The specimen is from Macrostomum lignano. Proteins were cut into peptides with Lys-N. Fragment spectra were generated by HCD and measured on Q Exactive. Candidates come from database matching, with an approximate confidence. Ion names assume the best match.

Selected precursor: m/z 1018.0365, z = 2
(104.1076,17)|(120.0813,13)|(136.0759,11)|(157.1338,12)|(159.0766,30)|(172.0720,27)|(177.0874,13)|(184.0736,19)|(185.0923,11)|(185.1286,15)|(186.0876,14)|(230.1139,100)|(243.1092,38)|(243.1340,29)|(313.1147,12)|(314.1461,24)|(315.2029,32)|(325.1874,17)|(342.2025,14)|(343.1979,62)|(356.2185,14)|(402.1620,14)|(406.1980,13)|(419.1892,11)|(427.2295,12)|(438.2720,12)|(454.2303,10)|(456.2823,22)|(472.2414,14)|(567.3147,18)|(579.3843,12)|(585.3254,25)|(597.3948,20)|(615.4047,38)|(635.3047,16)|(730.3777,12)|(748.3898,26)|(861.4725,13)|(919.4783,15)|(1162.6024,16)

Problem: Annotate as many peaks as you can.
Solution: 177.0874 = y2, 419.1892 = y5, 159.0766 = b2, 230.1139 = b3, 343.1979 = b4, 456.2823 = b5, 585.3254 = b6, 748.3898 = b7, 861.4725 = b8, 1162.6024 = b11, 402.1620 = y5-NH3, 325.1874 = b4-H2O, 438.2720 = b5-H2O, 567.3147 = b6-H2O, 730.3777 = b7-H2O, 315.2029 = a4, 157.1338 = internal AI-CO, 172.0720 = internal GN, 185.1286 = internal AI, 186.0876 = internal NA, 243.1092 = internal AGN, 243.1340 = internal LE, 314.1461 = internal AGNA, 342.2025 = internal EVL, 356.2185 = internal ILE, 406.1980 = internal LEY, 136.0759 = immonium Y

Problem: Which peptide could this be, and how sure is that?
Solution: SAAILEYLTAEVLELAGNAS (0.99)

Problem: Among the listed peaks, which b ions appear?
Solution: b2, b3, b4, b5, b6, b7, b8 and b11.

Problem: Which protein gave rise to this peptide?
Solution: Histone H2A (BOX15_Mlig010428g2, A0A267EGT4), residues 63 to 82 (other genes whose proteins hold it: 2).

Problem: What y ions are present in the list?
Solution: y2 and y5.